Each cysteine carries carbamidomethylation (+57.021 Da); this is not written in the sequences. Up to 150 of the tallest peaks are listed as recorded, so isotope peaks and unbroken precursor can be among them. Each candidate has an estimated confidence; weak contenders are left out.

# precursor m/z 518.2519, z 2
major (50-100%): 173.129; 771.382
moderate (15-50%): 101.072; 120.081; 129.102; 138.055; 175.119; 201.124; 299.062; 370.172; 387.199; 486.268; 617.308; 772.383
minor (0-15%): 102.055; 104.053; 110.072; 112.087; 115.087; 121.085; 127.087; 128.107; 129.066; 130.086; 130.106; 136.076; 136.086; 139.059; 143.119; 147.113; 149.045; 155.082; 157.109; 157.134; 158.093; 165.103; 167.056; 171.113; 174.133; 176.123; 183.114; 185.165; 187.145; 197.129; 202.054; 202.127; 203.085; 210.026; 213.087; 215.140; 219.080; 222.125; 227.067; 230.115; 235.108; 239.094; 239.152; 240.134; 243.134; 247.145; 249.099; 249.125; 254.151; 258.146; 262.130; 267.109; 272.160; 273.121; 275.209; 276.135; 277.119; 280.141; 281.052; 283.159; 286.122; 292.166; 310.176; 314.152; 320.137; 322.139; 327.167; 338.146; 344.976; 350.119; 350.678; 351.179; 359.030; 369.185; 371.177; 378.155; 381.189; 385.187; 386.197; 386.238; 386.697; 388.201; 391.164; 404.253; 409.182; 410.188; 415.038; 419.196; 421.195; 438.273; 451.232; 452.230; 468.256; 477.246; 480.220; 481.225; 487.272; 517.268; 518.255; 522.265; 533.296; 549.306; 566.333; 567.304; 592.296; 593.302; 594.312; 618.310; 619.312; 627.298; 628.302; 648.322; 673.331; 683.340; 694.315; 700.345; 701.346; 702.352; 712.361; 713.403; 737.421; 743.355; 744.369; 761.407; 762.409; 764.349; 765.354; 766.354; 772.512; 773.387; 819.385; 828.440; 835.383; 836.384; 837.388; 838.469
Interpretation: TVAM(+15.99)MVPDR
Estimated probability: 99%
Formula: C42H74N12O14S2
Theoretical neutral mass: 1034.4889 Da
Mass error: +0.3 ppm
Intensity explained: 52%
Bond coverage: 6 of 8
Protein: Dynein axonemal heavy chain 8 (DNAH8, Q96JB1)
Residues: 1969-1977
Precursor neutral mass: 1034.489 Da
Order taken from the database: T1-V2, P7-D8
Identified fragments:
mz,ion
104.053,imm(M)
112.087,imm(R-NH3)
157.109,y1-H2O
158.093,y1-NH3
173.129,a2
174.133,a2 isotope
175.119,y1
176.123,y1 isotope
183.114,b2-H2O
201.124,b2
202.127,b2 isotope
254.151,b3-H2O
272.160,b3
273.121,y2-NH3
350.119,internal AM(+15.99)M
369.185,y3-H2O
370.172,y3-NH3
371.177,y3-NH3 isotope
378.155,internal M(+15.99)MV
387.199,y3
388.201,y3 isotope
419.196,b4
468.256,y4-H2O
486.268,y4
487.272,y4 isotope
518.255,precursor++
617.308,y5
618.310,y5 isotope
619.312,y5 2nd isotope
700.345,y6-CH4SO
701.346,y6-CH4SO isotope
702.352,y6-CH4SO 2nd isotope
764.349,y6
765.354,y6 isotope
766.354,y6 2nd isotope
771.382,y7-CH4SO
772.383,y7-CH4SO isotope
773.387,y7-CH4SO 2nd isotope
835.383,y7
836.384,y7 isotope
837.388,y7 2nd isotope

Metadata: The sample was obtained from Homo sapiens. The proteins underwent trypsin digestion. Which fragmentation method? HCD.